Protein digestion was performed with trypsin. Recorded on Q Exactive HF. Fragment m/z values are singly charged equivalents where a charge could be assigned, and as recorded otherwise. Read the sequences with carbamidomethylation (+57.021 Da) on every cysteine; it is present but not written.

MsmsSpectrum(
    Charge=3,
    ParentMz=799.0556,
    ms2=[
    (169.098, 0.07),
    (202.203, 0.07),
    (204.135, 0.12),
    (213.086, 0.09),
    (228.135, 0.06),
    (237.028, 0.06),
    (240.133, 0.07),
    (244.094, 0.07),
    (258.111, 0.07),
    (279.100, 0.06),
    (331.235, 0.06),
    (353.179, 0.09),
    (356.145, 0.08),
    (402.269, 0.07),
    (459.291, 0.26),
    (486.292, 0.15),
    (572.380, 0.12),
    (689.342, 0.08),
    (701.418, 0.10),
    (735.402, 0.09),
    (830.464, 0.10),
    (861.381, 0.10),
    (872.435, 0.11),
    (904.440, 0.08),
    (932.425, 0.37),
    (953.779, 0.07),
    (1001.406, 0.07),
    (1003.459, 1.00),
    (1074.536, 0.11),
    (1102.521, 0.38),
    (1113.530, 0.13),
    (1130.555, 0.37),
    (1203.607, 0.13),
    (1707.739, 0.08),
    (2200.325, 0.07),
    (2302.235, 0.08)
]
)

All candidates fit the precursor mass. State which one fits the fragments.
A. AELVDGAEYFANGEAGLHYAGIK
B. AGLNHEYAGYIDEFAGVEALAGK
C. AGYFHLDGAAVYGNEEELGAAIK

AGYFHLDGAAVYGNEEELGAAIK, option C. b and y ions matched in the spectrum: 0 for A, 2 for B and 12 for C.

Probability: 0.99
Fragment ions:
1003.459: b(10)
1102.521: b(11)
1130.555: y(11)
932.425: b(9)
459.291: y(5)
1113.530: y(11)-NH3
572.380: y(6)
1074.536: a(11)
830.464: y(8)
701.418: y(7)
861.381: b(8)
689.342: b(6)
244.094: internal NE
402.269: y(4)
331.235: y(3)